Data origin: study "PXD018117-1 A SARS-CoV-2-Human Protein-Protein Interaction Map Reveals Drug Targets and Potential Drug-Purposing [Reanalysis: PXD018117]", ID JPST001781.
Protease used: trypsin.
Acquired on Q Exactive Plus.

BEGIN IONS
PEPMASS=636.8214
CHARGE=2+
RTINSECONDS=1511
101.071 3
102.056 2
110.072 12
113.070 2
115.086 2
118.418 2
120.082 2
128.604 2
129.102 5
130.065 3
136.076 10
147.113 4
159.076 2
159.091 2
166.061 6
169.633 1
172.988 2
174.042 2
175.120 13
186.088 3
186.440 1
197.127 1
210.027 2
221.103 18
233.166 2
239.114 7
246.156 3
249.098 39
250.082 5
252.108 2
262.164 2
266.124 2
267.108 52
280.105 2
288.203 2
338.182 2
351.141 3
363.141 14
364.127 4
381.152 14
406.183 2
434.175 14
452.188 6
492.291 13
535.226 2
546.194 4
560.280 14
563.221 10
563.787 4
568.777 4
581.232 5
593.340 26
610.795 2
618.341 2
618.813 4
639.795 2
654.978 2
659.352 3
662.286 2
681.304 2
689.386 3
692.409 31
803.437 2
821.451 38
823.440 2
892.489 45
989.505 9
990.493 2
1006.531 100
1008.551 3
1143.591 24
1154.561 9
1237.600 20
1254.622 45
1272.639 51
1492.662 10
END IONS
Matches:
1) EHNAEVTGFIR	confident
Modifications: none; Calculated mass: 1271.6258 Da; Precursor error: +1.9 ppm; Measured neutral mass: 1271.628 Da; Residues the ladder does not order: G8-F9
Ion assignments: 175.120 y1+, 288.203 y2+, 492.291 y4+, 593.340 y5+, 692.409 y6+, 821.451 y7+, 892.489 y8+, 1006.531 y9+, 1143.591 y10+, 267.108 b2+, 381.152 b3+, 452.188 b4+, 581.232 b5+, 803.437 y7-H2O+, 989.505 y9-NH3+, 563.787 y10-NH3++, 249.098 b2-H2O+, 363.141 b3-H2O+, 364.127 b3-NH3+, 434.175 b4-H2O+, 563.221 b5-H2O+, 662.286 b6-H2O+, 102.056 a1+, 239.114 a2+, 1272.639 precursor+, 159.076 internal TG, 186.088 internal NA, 252.108 internal HN, 110.072 immonium H, 120.082 immonium F